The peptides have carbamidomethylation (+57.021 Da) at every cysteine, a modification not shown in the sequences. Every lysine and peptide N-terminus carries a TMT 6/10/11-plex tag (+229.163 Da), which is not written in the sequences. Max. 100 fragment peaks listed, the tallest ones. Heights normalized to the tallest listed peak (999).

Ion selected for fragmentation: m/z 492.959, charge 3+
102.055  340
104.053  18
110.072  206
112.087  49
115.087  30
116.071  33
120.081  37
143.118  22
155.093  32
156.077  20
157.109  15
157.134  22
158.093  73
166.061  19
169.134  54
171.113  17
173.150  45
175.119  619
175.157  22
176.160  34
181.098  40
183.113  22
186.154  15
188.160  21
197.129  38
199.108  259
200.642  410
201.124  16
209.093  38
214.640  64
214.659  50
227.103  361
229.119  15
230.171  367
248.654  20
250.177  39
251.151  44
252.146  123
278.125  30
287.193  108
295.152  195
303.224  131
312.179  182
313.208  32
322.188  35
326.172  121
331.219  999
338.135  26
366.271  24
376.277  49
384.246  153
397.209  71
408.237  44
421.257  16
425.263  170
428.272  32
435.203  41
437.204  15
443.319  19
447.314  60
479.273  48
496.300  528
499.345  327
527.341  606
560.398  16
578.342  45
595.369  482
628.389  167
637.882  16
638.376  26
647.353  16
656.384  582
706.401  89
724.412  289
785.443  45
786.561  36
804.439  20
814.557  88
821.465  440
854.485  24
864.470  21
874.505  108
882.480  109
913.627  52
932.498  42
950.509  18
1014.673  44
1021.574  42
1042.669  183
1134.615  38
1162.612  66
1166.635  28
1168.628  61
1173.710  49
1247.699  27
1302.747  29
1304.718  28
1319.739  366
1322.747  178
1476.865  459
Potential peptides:
- LNKVEMER (good, 90%)
Calculated mass: 1475.8536 Da | Share of listed intensity explained: 21% | Bonds covered: 6 of 7 | Source protein: Golgin subfamily A member 5 (GOLGA5, Q8TBA6) | Location: 379-386 | Species: Homo sapiens | Measured neutral mass: 1475.855 Da
What each peak is: 175.119 is y1+ +R, 435.203 is y3+ +ME, 1134.615 is y7+, 814.557 is b3+ +LNK, 913.627 is b4+ +V, 1042.669 is b5+ +E, 1173.710 is b6+ +M, 1302.747 is b7+ +E, 157.109 is y1-H2O+, 158.093 is y1-NH3+, 786.561 is a3+, 1014.673 is a5+, 1476.865 is p+, 102.055 is Imm-E, 104.053 is Imm-M, 112.087 is Imm-R-NH3, 230.171 is intact tag

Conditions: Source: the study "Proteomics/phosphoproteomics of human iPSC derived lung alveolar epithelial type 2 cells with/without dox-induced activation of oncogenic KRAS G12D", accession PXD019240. Source species: Homo sapiens. Recorded for this sample: strain: iPSC line with NKX2-1 GFP and SFTPC tdTomato reporters; material: iPSC-derived alveolar epithelial type 2 cells; genotype: doxycycline-inducible KRAS G12D in AAVS1; extract: whole proteome; tmt mix: doxycycline vs vehicle. For digestion, trypsin was used. The spectra were recorded on Q Exactive HF-X. These are deconvoluted peaks, so an ion of higher charge, the precursor included, can appear at its 1+ m/z.